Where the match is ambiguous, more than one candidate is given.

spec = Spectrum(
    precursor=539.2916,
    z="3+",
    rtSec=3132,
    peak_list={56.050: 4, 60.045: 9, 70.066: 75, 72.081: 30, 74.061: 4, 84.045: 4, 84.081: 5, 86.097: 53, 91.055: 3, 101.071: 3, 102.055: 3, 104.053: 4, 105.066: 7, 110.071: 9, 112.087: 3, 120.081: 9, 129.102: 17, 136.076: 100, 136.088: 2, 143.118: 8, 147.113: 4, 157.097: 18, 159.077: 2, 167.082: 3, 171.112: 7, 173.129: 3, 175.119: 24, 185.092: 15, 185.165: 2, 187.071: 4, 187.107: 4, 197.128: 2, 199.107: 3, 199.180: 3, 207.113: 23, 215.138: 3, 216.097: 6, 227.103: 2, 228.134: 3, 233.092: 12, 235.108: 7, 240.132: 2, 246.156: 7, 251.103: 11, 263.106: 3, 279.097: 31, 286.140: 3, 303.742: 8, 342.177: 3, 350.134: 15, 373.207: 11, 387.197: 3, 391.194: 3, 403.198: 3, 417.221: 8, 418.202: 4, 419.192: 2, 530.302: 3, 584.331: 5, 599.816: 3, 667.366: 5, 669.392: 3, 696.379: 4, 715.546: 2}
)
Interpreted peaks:
m/z 175.119: y1
m/z 387.197: y3
m/z 584.331: y10²⁺
m/z 669.392: y12²⁺
m/z 279.097: b2
m/z 350.134: b3
m/z 696.379: y6-NH3
m/z 251.103: a2
m/z 143.118: int(AV-CO)
m/z 159.077: int(DA-CO)
m/z 171.112: int(AV)
m/z 187.071: int(DA)
m/z 228.134: int(IN)
m/z 286.140: int(DAV)
m/z 342.177: int(INN)
m/z 70.066: P immonium
m/z 72.081: V immonium
m/z 86.097: L/I immonium
m/z 112.087: R-NH3 immonium
m/z 136.076: Y immonium
Assignment: YDAVINNIGIRPDR - 80%
Neutral mass: 1614.853 Da

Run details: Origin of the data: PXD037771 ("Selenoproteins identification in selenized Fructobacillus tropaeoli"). The origin of the sample is Fructobacillus tropaeoli. Experimental condition: strain: CRL 2034; material: cell-free extract; medium: MRSf; time: 24 h growth; extract: size-exclusion chromatography selenium peak fraction, trypsin digest. The peptides come from proteins digested with trypsin. The instrument in this experiment was Q Exactive HF; ions were fragmented by HCD.